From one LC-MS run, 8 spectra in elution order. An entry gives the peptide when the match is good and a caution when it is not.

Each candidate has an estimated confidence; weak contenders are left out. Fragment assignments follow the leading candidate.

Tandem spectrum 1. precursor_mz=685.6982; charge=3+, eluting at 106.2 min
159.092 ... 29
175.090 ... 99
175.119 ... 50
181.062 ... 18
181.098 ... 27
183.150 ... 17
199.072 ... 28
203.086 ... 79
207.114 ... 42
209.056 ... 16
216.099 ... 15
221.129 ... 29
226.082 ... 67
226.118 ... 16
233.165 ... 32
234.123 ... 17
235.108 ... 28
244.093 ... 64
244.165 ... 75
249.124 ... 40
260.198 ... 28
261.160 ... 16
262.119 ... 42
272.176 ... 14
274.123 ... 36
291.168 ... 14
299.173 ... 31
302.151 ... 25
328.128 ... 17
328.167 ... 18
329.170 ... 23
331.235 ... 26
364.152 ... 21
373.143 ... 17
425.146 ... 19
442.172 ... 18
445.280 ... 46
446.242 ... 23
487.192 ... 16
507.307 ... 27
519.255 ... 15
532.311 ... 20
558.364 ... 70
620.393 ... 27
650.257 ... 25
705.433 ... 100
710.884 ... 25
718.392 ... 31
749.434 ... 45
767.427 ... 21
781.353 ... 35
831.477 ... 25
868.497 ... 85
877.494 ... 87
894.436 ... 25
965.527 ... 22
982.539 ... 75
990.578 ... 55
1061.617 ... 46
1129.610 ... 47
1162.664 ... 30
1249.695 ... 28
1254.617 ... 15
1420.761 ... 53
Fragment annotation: 175.119 is y1 +R, 507.307 is y3 +FK[Carbamidomethyl], 620.393 is y4 +L, 749.434 is y5 +E, 877.494 is y6 +Q, 990.578 is y7 +I, 1061.617 is y8 +A, 1162.664 is y9 +T, 1249.695 is y10 +S, 1420.761 is y12 +GN, 710.884 is y12(2+), 767.427 is y13(2+) +I, 203.086 is b2 +MA, 274.123 is b3 +A, 175.090 is a2
Sequence: MAATFIGNSTAIQELFK[Carbamidomethyl]R
Estimated confidence: more likely than not, 75%
Not ruled out: other, less likely, 25%

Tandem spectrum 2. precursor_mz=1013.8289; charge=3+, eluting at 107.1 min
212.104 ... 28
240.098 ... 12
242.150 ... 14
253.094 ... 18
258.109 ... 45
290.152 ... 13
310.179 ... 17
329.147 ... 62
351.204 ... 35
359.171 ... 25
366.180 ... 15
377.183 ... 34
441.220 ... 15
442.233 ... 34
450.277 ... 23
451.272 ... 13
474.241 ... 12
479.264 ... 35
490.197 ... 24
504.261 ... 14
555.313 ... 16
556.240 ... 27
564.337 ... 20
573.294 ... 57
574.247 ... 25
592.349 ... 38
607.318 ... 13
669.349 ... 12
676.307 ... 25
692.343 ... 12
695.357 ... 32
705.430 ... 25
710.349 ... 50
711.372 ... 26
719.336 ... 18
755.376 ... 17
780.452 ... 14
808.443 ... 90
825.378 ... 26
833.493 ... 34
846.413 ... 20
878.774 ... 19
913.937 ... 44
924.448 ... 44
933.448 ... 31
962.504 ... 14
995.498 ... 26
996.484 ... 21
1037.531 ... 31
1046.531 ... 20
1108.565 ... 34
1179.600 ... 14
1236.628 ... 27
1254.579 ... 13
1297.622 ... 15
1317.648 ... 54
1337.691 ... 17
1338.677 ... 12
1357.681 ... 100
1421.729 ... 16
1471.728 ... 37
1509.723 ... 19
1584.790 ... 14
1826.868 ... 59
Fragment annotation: 573.294 is y5, 710.349 is y6 +H, 825.378 is y7 +D, 924.448 is y8 +V, 1037.531 is y9 +I, 1108.565 is y10 +A, 1179.600 is y11 +A, 1236.628 is y12 +G, 1337.691 is y13 +T, 669.349 is y13(2+), 1509.723 is y15 +GD, 1826.868 is y18 +PGY, 913.937 is y18(2+), 1317.648 is y26(2+), 258.109 is b3 +EAG, 755.376 is b8, 692.343 is y6-18, 240.098 is b3-18, 351.204 is internal PPGV, 490.197 is internal PGYGD
Sequence: EAGFPPGVVNMLPGYGDTGAAIVDHPDVDK as its M+1 isotope
Estimated confidence: highly likely, 90%
Modifications: none
Monoisotopic mass: 3037.4491 Da
Matched intensity: 36%

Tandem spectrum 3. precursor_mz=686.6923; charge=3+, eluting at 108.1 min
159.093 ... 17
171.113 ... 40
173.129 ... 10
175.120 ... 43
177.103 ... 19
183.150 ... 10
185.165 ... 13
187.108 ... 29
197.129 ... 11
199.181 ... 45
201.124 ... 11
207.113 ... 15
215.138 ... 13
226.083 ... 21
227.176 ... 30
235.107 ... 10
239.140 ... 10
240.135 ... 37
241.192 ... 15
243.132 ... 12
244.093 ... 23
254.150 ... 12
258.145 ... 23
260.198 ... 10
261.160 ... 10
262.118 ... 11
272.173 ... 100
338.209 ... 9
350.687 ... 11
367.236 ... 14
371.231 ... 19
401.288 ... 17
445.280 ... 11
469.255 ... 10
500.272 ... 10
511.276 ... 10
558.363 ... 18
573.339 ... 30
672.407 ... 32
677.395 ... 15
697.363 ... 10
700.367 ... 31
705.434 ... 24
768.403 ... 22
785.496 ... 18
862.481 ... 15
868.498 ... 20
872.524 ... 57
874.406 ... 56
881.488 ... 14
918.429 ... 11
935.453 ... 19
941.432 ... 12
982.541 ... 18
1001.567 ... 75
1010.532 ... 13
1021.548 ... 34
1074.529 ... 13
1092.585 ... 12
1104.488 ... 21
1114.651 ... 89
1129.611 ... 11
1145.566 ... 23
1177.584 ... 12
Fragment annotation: 261.160 is y2 +NK, 469.255 is y4 +HA, 697.363 is y6 +LD, 768.403 is y7 +A, 881.488 is y8 +I, 1010.532 is y9 +E, 371.231 is b3 +KLE, 935.453 is b8, 1177.584 is b10 +LE, 918.429 is b8-17
Sequence: KLEADINELEIALDHANK with a sodium ion in place of a proton (+21.982 Da); the site is not settled
Estimated confidence: about even, 40%
Not ruled out: other, about even, 60%

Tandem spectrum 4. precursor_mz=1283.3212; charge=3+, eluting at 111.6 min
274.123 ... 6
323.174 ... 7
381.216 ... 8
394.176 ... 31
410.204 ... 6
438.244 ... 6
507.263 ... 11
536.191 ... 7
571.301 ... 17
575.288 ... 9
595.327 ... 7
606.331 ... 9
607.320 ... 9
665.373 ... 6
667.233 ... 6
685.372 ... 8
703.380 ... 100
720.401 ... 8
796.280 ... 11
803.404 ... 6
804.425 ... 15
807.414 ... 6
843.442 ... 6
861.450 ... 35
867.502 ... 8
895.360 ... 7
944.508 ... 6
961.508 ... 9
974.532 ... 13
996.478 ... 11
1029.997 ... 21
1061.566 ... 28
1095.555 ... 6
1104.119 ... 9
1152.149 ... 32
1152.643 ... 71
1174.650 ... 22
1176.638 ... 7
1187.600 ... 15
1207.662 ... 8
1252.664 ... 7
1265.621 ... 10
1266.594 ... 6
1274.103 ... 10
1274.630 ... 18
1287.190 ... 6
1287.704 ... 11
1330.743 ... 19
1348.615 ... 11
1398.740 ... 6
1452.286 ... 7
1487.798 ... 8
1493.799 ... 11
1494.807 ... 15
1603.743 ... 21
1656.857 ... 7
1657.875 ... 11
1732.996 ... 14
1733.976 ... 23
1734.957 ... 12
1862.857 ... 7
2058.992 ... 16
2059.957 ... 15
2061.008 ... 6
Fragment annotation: 381.216 is y3 +SFK, 606.331 is y5 +PQ, 703.380 is y6 +P, 804.425 is y7 +T, 861.450 is y8 +G, 974.532 is y9 +I, 1061.566 is y10 +S, 1174.650 is y11 +I, 1330.743 is y13 +GV, 1493.799 is y14 +Y, 1656.857 is y15 +Y, 720.401 is b6, 961.508 is b9 +GPS, 1187.600 is b11 +PE, 2061.008 is b19, 685.372 is y6-18, 843.442 is y8-18, 323.174 is internal PPQ, 410.204 is internal PPQS, 575.288 is internal PLSNY, 1494.807 is y14 M+1, 1657.875 is y15 M+1
Sequence: LKYDVTGPSPEPLSNYLDAQYYGVISIGTPPQSFK as its M+3 isotope
Estimated confidence: highly likely, 85%
Not ruled out: other, less likely, 15%
Modifications: none
Monoisotopic mass: 3843.9247 Da
Matched intensity: 41%

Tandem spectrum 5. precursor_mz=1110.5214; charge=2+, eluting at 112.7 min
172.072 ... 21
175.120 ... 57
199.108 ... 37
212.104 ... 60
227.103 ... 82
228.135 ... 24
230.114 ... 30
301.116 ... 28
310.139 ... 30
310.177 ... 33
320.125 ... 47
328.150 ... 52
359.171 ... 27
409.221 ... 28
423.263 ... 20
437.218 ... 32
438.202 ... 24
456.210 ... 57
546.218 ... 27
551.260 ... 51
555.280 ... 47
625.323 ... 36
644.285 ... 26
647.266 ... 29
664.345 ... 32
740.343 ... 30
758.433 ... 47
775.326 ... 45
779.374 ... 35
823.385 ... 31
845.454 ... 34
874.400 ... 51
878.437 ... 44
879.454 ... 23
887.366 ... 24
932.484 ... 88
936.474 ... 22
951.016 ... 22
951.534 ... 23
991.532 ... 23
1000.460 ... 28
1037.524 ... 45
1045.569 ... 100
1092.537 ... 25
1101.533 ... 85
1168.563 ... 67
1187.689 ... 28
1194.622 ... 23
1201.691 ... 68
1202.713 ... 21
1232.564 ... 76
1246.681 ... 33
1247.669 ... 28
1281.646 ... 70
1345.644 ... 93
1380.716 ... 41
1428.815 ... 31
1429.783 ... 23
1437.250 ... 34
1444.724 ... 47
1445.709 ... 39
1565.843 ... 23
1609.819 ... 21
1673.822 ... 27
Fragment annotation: 310.177 is y2 +YK, 423.263 is y3 +L, 625.323 is y5 +SD, 740.343 is y6 +D, 887.366 is y7 +M[Oxidation], 1000.460 is y8 +L, 1101.533 is y9 +T, 551.260 is y9(2+), 1232.564 is y10 +M, 1345.644 is y11 +L, 1444.724 is y12 +V, 1673.822 is y14 +TQ, 320.125 is b3 +FGD, 546.218 is b5 +PE, 647.266 is b6 +T, 775.326 is b7 +Q, 874.400 is b8 +V, 823.385 is y7-64, 936.474 is y8-64, 1037.524 is y9-64, 1168.563 is y10-64, 1281.646 is y11-64, 1380.716 is y12-64, 1609.819 is y14-64, 310.139 is internal PET-18, 328.150 is internal PET, 456.210 is internal PETQ, 555.280 is internal PETQV
Sequence: FGDPETQVLMTLM[Oxidation]DSDLYK as its M+1 isotope
Estimated confidence: almost certain, 99%
Modifications: oxidation on M13
Monoisotopic mass: 2218.0174 Da
Matched intensity: 48%

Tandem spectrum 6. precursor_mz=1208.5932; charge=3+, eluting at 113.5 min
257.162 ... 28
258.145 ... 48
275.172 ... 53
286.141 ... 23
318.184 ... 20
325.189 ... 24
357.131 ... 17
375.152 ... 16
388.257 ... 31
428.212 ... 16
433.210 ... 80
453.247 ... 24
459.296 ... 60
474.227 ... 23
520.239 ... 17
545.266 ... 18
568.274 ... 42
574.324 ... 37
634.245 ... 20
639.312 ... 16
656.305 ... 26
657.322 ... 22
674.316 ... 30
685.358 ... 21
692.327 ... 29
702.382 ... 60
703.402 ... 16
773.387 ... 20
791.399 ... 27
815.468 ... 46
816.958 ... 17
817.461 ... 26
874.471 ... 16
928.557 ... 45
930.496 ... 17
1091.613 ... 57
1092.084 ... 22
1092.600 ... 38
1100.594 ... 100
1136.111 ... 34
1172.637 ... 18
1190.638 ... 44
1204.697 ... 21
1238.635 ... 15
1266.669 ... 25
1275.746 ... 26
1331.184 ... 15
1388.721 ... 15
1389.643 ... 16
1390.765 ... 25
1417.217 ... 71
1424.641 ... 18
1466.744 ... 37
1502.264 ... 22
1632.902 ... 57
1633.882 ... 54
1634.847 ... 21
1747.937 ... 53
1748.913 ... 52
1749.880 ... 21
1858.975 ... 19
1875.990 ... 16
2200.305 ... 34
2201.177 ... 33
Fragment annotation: 275.172 is y2 +QK, 388.257 is y3 +I, 459.296 is y4 +A, 574.324 is y5 +D, 702.382 is y6 +Q, 815.468 is y7 +I, 928.557 is y8 +L, 1091.613 is y9 +Y, 1204.697 is y10 +L, 1275.746 is y11 +A, 1390.765 is y12 +D, 1632.902 is y14 +NK, 816.958 is y14(2+), 1747.937 is y15 +N[Deamidated], 874.471 is y15(2+), 1875.990 is y16 +Q, 1100.594 is y19(2+) +PNI, 1136.111 is y20(2+) +A, 1266.669 is y23(2+) +GGF, 1331.184 is y24(2+) +E, 1417.217 is y26(2+) +GD, 1466.744 is y27(2+) +V, 1502.264 is y28(2+) +A, 318.184 is b3 +FGL, 433.210 is b4 +D, 520.239 is b5 +S, 692.327 is b7 +TA, 791.399 is b8 +V, 1424.641 is b15, 257.162 is y2-18, 258.145 is y2-17, 685.358 is y6-17, 1858.975 is y16-17, 1092.084 is y19-17(2+), 674.316 is b7-18, 773.387 is b8-18, 286.141 is internal GLD, 325.189 is internal PNI, 375.152 is internal DSTA, 453.247 is internal PNIQ, 568.274 is internal PNIQN[Deamidated], 817.461 is y14(2+) M+1
Sequence: FGLDSTAVGDEGGFAPNIQN[Deamidated]NKDALYLIQDAIQK
Estimated confidence: more likely than not, 80%
Not ruled out: FGLDSTAVGDEGGFAPNIQNN[Deamidated]KDALYLIQDAIQK, less likely, 10%
Positional isomers that this scan does not fully resolve.

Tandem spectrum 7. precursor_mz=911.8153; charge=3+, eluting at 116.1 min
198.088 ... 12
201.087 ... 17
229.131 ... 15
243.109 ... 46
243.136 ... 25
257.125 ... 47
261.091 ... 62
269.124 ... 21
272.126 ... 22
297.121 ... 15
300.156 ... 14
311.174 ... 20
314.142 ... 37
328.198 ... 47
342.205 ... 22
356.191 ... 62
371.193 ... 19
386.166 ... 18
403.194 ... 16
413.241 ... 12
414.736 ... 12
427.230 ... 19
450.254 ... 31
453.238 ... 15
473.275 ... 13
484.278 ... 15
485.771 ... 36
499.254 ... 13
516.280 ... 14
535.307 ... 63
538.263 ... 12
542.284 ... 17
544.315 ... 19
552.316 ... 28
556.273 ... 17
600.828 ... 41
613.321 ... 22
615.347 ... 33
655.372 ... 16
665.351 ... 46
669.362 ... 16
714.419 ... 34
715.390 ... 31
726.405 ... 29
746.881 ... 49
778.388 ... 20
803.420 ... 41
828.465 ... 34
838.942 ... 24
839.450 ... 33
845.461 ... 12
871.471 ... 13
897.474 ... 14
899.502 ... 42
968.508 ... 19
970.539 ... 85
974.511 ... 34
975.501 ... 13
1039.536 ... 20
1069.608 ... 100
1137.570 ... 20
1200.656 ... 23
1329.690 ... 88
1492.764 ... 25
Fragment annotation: 403.194 is y5, 516.280 is y6 +L, 356.191 is b5, 552.316 is b7 +PV, 828.465 is b9 +YL, 899.502 is b10 +A, 970.539 is b11 +A, 1069.608 is b12 +V, 1200.656 is b13 +M, 1329.690 is b14 +E, 1492.764 is b15 +Y, 257.125 is y3-18, 386.166 is y5-17, 499.254 is y6-17, 968.508 is y10-18, 1039.536 is y11-18, 328.198 is a5, 243.109 is internal AGN, 272.126 is internal AAE, 300.156 is internal AEV, 342.205 is internal EVL, 371.193 is internal AAEV, 413.241 is internal AEVL, 473.275 is internal PVYL, 544.315 is internal PVYLA
Sequence: VGAGAPVYLAAVMEYLAAEVLELAGNAA
Estimated confidence: highly likely, 90%
Modifications: none
Monoisotopic mass: 2732.4095 Da
Matched intensity: 46%

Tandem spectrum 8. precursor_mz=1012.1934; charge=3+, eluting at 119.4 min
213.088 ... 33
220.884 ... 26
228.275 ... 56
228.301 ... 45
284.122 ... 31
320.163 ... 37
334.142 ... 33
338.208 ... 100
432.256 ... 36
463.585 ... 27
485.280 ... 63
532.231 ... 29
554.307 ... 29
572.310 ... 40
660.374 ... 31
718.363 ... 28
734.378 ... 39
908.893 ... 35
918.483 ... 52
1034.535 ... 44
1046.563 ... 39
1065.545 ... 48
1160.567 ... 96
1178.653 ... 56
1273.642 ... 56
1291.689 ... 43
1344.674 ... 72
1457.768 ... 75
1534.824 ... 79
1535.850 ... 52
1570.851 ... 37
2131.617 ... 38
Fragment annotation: 918.483 is y7, 1065.545 is y8 +F, 1291.689 is y10 +IL, 1534.824 is y13 +SGV, 338.208 is b3-17, 485.280 is b4-17, 572.310 is b5-17, 1273.642 is b12-17
Sequence: QLLFSSDAVLSEN[Ammonia-loss]ISGVILFHETLYQK
Estimated confidence: less likely, 30%
Not ruled out: Q[Ammonia-loss]LLFSSDAVLSENISGVILFHETLYQK, less likely, 5%; other, more likely than not, 65%
Positional isomers that this scan does not fully resolve.

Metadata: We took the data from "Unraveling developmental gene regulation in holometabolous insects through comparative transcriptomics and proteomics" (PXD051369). In terms of species, the sample is from Bombyx mori. Conditions of this sample: material: whole animal; time: pupa, day 3 post-pupation; stage: pupa. enzyme=trypsin. The measurements used Orbitrap Exploris 480 as the mass spectrometer and HCD for fragmentation.